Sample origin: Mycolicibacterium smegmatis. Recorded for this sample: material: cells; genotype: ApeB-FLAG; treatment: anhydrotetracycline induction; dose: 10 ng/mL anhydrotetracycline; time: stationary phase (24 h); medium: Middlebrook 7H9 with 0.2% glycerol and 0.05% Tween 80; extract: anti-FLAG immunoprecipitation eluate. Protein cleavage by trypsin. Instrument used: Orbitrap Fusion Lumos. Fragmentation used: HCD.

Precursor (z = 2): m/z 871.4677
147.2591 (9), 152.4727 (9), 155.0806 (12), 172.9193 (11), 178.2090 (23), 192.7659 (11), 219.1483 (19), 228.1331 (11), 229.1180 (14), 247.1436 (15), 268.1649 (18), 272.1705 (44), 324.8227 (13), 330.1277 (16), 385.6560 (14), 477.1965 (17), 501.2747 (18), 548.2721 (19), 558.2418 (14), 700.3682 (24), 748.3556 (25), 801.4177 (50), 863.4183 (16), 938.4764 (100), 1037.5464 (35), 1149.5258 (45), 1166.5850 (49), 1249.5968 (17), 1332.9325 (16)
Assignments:
y(2) +PR	272.1705
y(9)	1149.5258
b(2) +GP	155.0806
b(3) +L	268.1649
Peptide candidates:
- GPLLLVGDEWLYNPR, probability 90%
Molecular formula: C82H124N20O22
Monoisotopic mass: 1740.9199 Da
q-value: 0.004
Measured neutral mass: 1740.921 Da
Order not fixed by the main ion series: G1-P2, L4-V6, G7-N13, P14-R15